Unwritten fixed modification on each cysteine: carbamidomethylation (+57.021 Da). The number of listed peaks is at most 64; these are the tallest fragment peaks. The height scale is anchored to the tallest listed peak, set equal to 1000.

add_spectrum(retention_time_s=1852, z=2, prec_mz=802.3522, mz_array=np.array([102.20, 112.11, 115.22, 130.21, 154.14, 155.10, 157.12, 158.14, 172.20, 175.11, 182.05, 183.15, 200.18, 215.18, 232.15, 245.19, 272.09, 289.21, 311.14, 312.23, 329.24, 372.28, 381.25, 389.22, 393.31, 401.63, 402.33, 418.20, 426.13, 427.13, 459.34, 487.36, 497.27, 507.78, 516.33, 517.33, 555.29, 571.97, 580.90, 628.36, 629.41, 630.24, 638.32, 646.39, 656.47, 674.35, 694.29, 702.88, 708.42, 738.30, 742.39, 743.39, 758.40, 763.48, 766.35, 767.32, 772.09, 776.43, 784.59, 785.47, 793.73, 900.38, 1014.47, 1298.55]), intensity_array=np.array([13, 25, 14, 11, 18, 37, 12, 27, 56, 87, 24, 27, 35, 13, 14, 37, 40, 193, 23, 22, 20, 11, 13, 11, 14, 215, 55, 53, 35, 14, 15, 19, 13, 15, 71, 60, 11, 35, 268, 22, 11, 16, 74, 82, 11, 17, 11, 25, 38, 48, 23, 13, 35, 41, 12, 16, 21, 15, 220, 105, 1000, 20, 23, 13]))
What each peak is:
y1: 175.11
y2: 232.15
y3: 289.21
y4: 418.20
y5: 517.33
y6: 646.39
y7++: 401.63
y9++: 516.33
y10++: 580.90
y11++: 638.32
y12++: 702.88
y13++: 738.30
b2: 200.18
b3: 329.24
y1-NH3: 158.14
y3-NH3: 272.09
y6-H2O: 628.36
y7-H2O: 784.59
y9-NH3: 1014.47
y10-H2O++: 571.97
b2-H2O: 182.05
b2-NH3: 183.15
b3-H2O: 311.14
b4-H2O: 426.13
a2: 172.20
precursor-H2O++: 793.73
Possible peptides: {"QAEDENDREVEGGR": "very high, 99%"}
Modifications: none
Chemical formula: C61H98N22O29
Precursor error: +1.8 ppm
Share of listed intensity explained: 77%
Cleavages seen: 12 of 13
Residues whose order the peaks leave open: N6-D7

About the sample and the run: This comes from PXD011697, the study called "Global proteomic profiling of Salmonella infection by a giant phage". Taxon: Salmonella phage SPN3US. Recorded for this sample: material: cells; medium: M9CA medium with glucose. Digestion enzyme: trypsin. Analysis was carried out on Orbitrap Fusion Lumos. Low-resolution MS/MS; allow 0.5 m/z on fragment masses.